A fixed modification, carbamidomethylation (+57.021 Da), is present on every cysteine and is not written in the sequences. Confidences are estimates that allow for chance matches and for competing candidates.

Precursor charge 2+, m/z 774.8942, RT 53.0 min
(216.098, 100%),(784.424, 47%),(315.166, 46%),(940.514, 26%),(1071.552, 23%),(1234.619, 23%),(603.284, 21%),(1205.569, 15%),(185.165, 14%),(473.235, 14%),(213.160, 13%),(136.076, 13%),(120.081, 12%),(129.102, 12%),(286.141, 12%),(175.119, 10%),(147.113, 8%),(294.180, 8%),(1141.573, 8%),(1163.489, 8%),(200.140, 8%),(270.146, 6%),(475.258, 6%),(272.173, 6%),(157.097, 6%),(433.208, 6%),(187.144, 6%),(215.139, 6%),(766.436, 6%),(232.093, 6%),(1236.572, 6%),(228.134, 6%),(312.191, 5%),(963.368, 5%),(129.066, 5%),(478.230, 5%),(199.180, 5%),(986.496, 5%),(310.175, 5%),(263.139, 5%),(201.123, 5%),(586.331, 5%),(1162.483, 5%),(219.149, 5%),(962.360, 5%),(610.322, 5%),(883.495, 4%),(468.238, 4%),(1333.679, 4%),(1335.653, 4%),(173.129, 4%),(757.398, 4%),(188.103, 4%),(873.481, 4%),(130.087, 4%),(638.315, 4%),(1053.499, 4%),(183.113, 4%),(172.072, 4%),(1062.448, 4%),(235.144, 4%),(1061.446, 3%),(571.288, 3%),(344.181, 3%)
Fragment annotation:
147.113 → y1+
310.175 → y2+
473.235 → y3+
784.424 → y6+
883.495 → y7+
940.514 → y8+
1071.552 → y9+
1234.619 → y10+
1333.679 → y11+
216.098 → b2+
315.166 → b3+
478.230 → b4+
129.102 → y1-H2O+
130.087 → y1-NH3+
188.103 → a2+
157.097 → int. GV
187.144 → int. TI-CO
215.139 → int. TI
235.144 → int. VY-CO
263.139 → int. VY
294.180 → int. PTI-H2O
312.191 → int. PTI
475.258 → int. PTIY
638.315 → int. PTIYY
136.076 → Imm-Y
What it could be:
- TNVYMGVPTIYYK - 99%
Modifications: none
Theoretical neutral mass: 1547.7694 Da
Precursor mass error: +2.9 ppm
Share of listed intensity explained: 60%
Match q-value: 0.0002
Source protein: Acyl-CoA synthetase family member 3, mitochondrial (PSYICH_LOCUS14897, A0A9P0GLV9)
Protein's organism: Psylliodes chrysocephalus
Order not fixed by the main ion series: T1-N2, P8-I10

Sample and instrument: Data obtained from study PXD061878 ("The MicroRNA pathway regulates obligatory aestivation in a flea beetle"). Sampled organism(s): Psylliodes chrysocephalus. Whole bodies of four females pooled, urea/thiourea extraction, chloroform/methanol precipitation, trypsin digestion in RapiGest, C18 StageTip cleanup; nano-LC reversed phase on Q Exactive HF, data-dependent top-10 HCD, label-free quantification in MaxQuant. The sample: material: whole body, adult females (pool of 4). The digestion used trypsin. The data were collected using HCD fragmentation.